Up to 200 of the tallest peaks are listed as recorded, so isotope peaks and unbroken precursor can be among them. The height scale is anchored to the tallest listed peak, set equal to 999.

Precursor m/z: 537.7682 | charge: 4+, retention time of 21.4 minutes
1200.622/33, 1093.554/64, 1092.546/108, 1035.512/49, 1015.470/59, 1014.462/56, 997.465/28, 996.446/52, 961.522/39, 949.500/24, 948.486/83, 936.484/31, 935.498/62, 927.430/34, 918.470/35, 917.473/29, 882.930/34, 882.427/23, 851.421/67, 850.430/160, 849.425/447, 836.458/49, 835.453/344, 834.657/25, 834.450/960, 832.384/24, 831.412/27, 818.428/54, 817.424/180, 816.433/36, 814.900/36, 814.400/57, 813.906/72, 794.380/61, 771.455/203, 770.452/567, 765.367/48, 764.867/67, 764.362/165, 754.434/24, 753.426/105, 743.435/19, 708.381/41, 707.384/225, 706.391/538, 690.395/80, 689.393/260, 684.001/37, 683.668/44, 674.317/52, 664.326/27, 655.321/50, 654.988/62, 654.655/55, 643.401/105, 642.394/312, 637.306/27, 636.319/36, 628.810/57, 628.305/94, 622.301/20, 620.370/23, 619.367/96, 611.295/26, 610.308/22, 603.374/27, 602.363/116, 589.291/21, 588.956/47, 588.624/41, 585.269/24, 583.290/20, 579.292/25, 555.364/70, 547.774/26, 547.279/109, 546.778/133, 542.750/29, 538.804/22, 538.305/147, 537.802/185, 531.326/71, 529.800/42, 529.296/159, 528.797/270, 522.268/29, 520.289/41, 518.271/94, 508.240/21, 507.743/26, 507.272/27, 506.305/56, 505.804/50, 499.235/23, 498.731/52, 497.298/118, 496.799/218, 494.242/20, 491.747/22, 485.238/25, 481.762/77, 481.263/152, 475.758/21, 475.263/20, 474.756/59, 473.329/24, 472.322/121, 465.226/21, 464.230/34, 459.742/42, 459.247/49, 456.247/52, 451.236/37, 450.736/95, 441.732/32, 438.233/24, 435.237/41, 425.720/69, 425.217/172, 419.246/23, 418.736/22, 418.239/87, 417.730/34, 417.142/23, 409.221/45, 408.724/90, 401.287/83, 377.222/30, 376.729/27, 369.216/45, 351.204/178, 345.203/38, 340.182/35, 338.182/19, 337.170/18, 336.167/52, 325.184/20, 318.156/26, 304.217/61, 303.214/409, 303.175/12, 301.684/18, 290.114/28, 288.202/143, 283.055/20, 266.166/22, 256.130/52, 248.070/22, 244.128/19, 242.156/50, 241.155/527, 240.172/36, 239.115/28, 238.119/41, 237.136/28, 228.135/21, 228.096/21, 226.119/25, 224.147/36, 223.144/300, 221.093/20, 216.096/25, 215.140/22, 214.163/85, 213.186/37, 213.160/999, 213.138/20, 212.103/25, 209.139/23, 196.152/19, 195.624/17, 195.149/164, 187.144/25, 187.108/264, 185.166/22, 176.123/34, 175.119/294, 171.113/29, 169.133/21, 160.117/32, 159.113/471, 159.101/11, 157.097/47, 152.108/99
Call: VSPTHVGSGAYGSVC(+57.02)SAIDKR, 99%
Share of listed intensity explained: 33%
Cleavages seen: 17 of 20
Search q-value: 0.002
Protein: Mitogen-activated protein kinase 13 (MAPK13, O15264)
Position in protein: 26-46
Peptide ends: one end was not made by the enzyme
Marked peaks:
mz,ion
152.11,y2^2+
159.11,a2
160.12,a2 isotope
175.12,y1
176.12,y1 isotope
187.11,b2
216.10,internal SGA
226.12,internal VGS-H2O
244.13,internal VGS
266.17,y4^2+
301.68,y5^2+
303.21,y2
304.22,y2 isotope
318.16,internal PTH-H2O
336.17,internal PTH
337.17,internal PTH isotope
338.18,internal THV
345.20,y6^2+
418.24,y3
419.25,y3 isotope
425.22,y7^2+
425.72,y7^2+ isotope
435.24,internal PTHV
474.76,y8^2+
518.27,y9^2+
522.27,b5
531.33,y4
546.78,y10^2+
547.28,y10^2+ isotope
579.29,internal PTHVGS
588.62,y17^3+
588.96,y17^3+ isotope
589.29,y17^3+ 2nd isotope
602.36,y5
622.30,y18^3+
628.31,y11^2+
628.81,y11^2+ isotope
654.66,y19^3+
654.99,y19^3+ isotope
655.32,y19^3+ 2nd isotope
683.67,y20^3+
684.00,y20^3+ isotope
689.39,y6
690.40,y6 isotope
764.36,y15^2+
764.87,y15^2+ isotope
765.37,y15^2+ 2nd isotope
813.91,y16^2+
814.40,y16^2+ isotope
814.90,y16^2+ 2nd isotope
831.41,y7-H2O
832.38,y7-NH3
849.43,y7
850.43,y7 isotope
882.43,y17^2+
882.93,y17^2+ isotope
948.49,y8
1035.51,y9
1092.55,y10
1093.55,y10 isotope

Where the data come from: The sample was sourced from Homo sapiens. Sample conditions: treatment: SAPK4 (MAPK13) kinase. Proteolysis was carried out with trypsin. MS/MS on Orbitrap Exploris 480, fragmentation by HCD.